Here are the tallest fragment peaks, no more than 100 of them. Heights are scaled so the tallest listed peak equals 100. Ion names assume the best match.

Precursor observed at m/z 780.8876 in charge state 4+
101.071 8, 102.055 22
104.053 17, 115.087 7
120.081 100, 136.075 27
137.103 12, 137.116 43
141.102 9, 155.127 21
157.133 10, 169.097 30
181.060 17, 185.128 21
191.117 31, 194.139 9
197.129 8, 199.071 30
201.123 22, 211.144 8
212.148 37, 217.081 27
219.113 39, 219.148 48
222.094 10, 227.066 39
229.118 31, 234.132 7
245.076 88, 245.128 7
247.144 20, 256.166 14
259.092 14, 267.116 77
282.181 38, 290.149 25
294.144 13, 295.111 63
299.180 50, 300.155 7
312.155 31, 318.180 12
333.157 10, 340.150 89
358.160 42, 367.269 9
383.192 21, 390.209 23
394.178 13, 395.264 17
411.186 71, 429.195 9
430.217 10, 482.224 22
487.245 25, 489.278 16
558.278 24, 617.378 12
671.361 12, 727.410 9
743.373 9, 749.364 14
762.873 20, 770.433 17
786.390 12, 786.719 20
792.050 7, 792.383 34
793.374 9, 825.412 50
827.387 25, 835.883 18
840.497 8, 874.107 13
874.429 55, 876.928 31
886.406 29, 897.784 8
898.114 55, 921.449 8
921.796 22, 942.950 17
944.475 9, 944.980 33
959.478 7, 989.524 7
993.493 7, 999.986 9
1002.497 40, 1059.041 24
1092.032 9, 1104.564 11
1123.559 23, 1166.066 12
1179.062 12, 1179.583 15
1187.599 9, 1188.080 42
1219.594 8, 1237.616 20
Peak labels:
120.081 → imm F
340.150 → b3-H2O
245.076 → b2
411.186 → b4-H2O
898.114 → y24 3+
874.429 → y23 3+
299.180 → y3
825.412 → y22 3+
219.148 → int FV-CO
137.116 → y1-H2O
358.160 → b3
1188.080 → y21 2+
1002.497 → y18 2+
227.066 → b2-H2O
219.113 → int AF
212.148 → y2
792.383 → y21 3+
944.980 → y17 2+
229.118 → int DL
191.117 → int AF-CO
876.928 → y16 2+
217.081 → a2
290.149 → int AAF
487.245 → y5
827.387 → y15 2+
1059.041 → y19 2+
558.278 → y6
1123.559 → y20 2+
482.224 → b5-H2O
102.055 → a1
201.123 → int DL-CO
921.796 → y25 3+
185.128 → int LA
155.127 → y1
762.873 → y14 2+
1237.616 → y22 2+
247.144 → int FV
104.053 → imm M
770.433 → y8
256.166 → int LAA
259.092 → int EE
671.361 → y7
318.180 → int AFV
430.217 → y4
157.133 → int LA-CO
429.195 → b4
194.139 → y2-H2O
101.071 → imm Q
300.155 → int DLA
993.493 → y18-H2O 2+
Possible peptides:
1) EDLAAFVEELDK(+8)VESQER(+10)EDVLAGMSGK(+8)	99%
Mods: a heavy SILAC label on K12, a heavy SILAC label on R18 and a heavy SILAC label on K28 | Molecular formula: C113[13C]18H212N26[15N]8O50S | Calculated monoisotopic mass: 3119.5179 Da | Share of listed intensity explained: 66% | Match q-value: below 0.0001 | Species: Homo sapiens | Precursor neutral mass: 3119.521 Da | Residues the ladder does not order: E1-D2, S15-D20

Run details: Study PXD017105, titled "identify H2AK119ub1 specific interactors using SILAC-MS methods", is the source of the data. organism=Homo sapiens. Recorded for this sample: strain: HEK293T; material: nuclear extract pull-down; extract: mononucleosome pull-down, in-gel digest; bait: H2AK119ub1 mononucleosome and unmodified H2A mononucleosome mixed. Digested with trypsin. Which instrument and fragmentation? Q Exactive and HCD.